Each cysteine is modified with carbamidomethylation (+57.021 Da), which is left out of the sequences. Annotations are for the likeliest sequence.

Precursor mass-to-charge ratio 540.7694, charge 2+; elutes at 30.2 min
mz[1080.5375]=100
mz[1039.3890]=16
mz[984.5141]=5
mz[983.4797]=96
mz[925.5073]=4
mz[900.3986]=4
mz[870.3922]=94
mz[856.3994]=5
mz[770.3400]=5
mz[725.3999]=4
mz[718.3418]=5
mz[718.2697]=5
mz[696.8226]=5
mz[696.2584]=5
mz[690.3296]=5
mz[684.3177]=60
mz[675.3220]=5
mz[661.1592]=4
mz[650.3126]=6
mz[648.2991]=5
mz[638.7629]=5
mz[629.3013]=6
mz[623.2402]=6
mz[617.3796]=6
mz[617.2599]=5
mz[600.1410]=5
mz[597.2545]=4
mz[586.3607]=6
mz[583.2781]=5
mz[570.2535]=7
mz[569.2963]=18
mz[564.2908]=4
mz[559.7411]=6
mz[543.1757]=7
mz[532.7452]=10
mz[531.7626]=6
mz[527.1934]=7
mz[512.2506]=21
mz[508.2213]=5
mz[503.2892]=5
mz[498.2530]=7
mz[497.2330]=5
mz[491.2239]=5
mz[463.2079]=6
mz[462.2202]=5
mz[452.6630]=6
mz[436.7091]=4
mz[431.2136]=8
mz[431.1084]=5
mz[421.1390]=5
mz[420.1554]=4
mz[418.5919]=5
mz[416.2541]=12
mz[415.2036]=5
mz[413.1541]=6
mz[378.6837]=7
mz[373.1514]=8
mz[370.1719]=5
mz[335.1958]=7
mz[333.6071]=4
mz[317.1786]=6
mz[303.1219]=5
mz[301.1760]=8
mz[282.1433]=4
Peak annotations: y3-H2O+ = 317.1786, y3+ = 335.1958, int. WDA = 373.1514, y4+ = 498.2530, b4+ = 512.2506, prec-H2O++ = 531.7626, y5+ = 569.2963, b5+ = 583.2781, y6+ = 684.3177, y7+ = 870.3922, y8+ = 983.4797, prec+ = 1080.5375
Best hit: PLWDAYSTK
Estimated probability: 99%
Chemical formula: C51H73N11O15
Theoretical neutral mass: 1079.5288 Da
Precursor error: -4.2 ppm
Matched intensity: 59%
Protein match: Membrane alanine aminopeptidase (CCNA_01202, A0A0H3C5Y0)
Position in protein: 371-379
Neutral mass: 1079.524 Da

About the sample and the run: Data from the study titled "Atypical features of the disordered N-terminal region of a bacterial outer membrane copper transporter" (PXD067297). Origin (species): Caulobacter vibrioides NA1000. Recorded for this sample: strain: NA1000; medium: PYE. The proteins were cleaved with trypsin. MS instrument: timsTOF Pro.